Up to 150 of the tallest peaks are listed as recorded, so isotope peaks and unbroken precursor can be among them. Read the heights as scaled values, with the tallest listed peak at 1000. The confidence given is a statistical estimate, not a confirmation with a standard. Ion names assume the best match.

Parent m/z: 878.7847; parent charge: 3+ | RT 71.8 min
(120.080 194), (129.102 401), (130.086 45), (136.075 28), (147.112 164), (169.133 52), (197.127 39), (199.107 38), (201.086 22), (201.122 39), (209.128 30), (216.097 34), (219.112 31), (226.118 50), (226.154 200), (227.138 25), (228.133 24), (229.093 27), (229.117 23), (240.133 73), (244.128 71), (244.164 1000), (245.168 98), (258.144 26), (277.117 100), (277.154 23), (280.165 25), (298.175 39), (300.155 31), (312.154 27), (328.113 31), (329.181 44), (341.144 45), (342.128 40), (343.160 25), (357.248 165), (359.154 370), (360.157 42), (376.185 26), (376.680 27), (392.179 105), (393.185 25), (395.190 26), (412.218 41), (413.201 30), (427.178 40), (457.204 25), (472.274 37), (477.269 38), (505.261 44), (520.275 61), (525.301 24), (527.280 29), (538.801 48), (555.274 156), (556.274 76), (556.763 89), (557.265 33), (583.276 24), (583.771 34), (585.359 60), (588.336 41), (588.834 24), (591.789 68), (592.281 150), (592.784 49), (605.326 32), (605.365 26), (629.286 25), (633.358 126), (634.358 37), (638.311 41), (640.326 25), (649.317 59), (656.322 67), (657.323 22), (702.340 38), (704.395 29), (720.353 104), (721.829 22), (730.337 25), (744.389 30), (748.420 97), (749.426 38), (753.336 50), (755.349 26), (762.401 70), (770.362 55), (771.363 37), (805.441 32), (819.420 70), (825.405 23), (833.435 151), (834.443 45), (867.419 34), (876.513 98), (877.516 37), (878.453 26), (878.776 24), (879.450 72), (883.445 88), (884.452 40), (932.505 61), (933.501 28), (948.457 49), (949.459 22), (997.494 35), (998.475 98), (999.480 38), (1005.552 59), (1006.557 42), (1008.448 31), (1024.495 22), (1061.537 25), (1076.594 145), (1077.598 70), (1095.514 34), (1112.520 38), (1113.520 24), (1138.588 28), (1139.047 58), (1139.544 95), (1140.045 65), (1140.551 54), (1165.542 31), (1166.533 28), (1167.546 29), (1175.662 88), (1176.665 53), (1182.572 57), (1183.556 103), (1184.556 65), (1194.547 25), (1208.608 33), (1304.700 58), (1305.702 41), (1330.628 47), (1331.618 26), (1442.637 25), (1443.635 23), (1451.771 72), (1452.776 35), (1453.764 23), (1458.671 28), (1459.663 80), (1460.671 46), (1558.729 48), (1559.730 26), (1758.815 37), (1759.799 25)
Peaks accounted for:
147.112 → y1
244.164 → y2
357.248 → y3
472.274 → y4
585.359 → y5
748.420 → y6
876.513 → y7
1005.552 → y8
1076.594 → y9
538.801 → y9(2+)
1175.662 → y10
588.336 → y10(2+)
1304.700 → y11
1451.771 → y12
819.420 → y14(2+)
1138.588 → y20(2+)
244.128 → b2
359.154 → b3
555.274 → b5
656.322 → b6
770.362 → b7
883.445 → b8
997.494 → b9
1112.520 → b10
556.763 → b10(2+)
1183.556 → b11
592.281 → b11(2+)
1330.628 → b12
1459.663 → b13
730.337 → b13(2+)
1558.729 → b14
1758.815 → b16
1139.544 → b20(2+)
129.102 → y1-H2O
130.086 → y1-NH3
226.154 → y2-H2O
227.138 → y2-NH3
226.118 → b2-H2O
341.144 → b3-H2O
342.128 → b3-NH3
638.311 → b6-H2O
753.336 → b7-NH3
376.680 → b7-H2O(2+)
1165.542 → b11-H2O
583.276 → b11-H2O(2+)
583.771 → b11-NH3(2+)
1442.637 → b13-NH3
721.829 → b13-NH3(2+)
527.280 → a5
878.776 → prec(3+)
169.133 → internal-PV-CO
197.127 → internal-PV
201.086 → internal-AE
201.122 → internal-VT
216.097 → internal-TN
219.112 → internal-AF
228.133 → internal-NL
229.117 → internal-EV
240.133 → internal-EK-H2O
258.144 → internal-EK
277.117 → internal-FE
277.154 → internal-YL
280.165 → internal-PVT-H2O
298.175 → internal-PVT
300.155 → internal-EVA
312.154 → internal-DPV
328.113 → internal-DDP
329.181 → internal-TNL
343.160 → internal-LNN(+0.98)
376.185 → internal-FEV
392.179 → internal-YLD
412.218 → internal-PVTN
413.201 → internal-DPVT
427.178 → internal-DDPV
457.204 → internal-NLNN(+0.98)
505.261 → internal-YLDI
520.275 → internal-KYLD
525.301 → internal-PVTNL
120.080 → F immonium
136.075 → Y immonium
245.168 → y2 isotope
360.157 → b3 isotope
393.185 → internal-YLD isotope
556.274 → b5 isotope
557.265 → b10(2+) isotope
588.834 → y10(2+) isotope
592.784 → b11(2+) isotope
657.323 → b6 isotope
749.426 → y6 isotope
771.363 → b7 isotope
877.516 → y7 isotope
884.452 → b8 isotope
1006.557 → y8 isotope
1077.598 → y9 isotope
1113.520 → b10 isotope
1140.045 → b20(2+) isotope
1140.551 → b20(2+) 2nd isotope
1176.665 → y10 isotope
1184.556 → b11 isotope
1305.702 → y11 isotope
1443.635 → b13-NH3 isotope
1452.776 → y12 isotope
1460.671 → b13 isotope
1559.730 → b14 isotope
Rank 1: KDDPVTNLNN(+0.98)AFEVAEKYLDIPK 0.80; else KDDPVTNLN(+0.98)NAFEVAEKYLDIPK 0.20
Observed mass: 2633.332 Da

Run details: The analysed material came from Homo sapiens. Conditions of this sample: clinical group: histologically normal; time: fetal; material: testis; extract: basic reversed-phase peptide fractionation; method: basic reversed-phase fractionation, LTQ Orbitrap Elite; fraction: 24. The protein sample was treated with trypsin for digestion. The method of fragmentation was HCD.